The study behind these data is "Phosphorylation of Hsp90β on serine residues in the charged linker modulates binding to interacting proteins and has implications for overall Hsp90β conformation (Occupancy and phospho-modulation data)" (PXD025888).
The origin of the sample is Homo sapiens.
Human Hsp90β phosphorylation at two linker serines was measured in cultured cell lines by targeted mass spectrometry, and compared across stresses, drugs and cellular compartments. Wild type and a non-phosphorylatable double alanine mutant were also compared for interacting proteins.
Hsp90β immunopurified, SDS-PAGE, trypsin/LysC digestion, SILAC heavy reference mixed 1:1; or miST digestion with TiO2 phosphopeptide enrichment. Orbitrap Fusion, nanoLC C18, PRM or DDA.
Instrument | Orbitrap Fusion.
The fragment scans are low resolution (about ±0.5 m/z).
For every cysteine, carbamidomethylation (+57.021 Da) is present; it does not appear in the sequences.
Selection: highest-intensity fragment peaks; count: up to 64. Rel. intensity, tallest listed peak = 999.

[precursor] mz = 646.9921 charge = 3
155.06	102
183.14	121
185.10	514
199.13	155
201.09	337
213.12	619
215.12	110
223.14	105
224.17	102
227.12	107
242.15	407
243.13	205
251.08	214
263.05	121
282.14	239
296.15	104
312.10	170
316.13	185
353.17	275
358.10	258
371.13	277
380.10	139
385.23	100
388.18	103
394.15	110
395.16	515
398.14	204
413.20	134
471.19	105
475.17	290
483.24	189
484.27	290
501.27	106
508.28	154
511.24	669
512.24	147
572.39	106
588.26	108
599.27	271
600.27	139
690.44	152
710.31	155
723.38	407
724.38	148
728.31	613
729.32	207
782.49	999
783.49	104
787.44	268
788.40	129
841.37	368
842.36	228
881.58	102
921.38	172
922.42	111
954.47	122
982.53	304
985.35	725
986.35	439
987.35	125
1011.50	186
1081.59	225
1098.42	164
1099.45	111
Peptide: HLM[Oxidation]LPDFDLLEDIESK[Label:13C(6)15N(2)] 99%
Elemental formula: C80[13C]6H135N17[15N]2O29S
Calculated mass: 1937.9536 Da
Error: +0.5 ppm
Share of listed intensity explained: 47%
Bond coverage: 12 of 15
Protein: X-ray repair cross-complementing protein 5 (XRCC5, P13010)
Neutral mass: 1937.954 Da
Annotation: 155.06 = y1 | 223.14 = a2 | 242.15 = y2 | 251.08 = b2 | 353.17 = y3-H2O | 371.13 = y3 | 380.10 = b3-H2O | 398.14 = b3 | 483.24 = a4 | 484.27 = y4 | 511.24 = b4 | 512.24 = b4 isotope | 599.27 = y5 | 600.27 = y5 isotope | 710.31 = y6-H2O | 723.38 = b6 | 724.38 = b6 isotope | 728.31 = y6 | 729.32 = y6 isotope | 841.37 = y7 | 842.36 = y7 isotope | 954.47 = y8 | 985.35 = b8 | 986.35 = b8 isotope | 1098.42 = b9 | 1099.45 = b9 isotope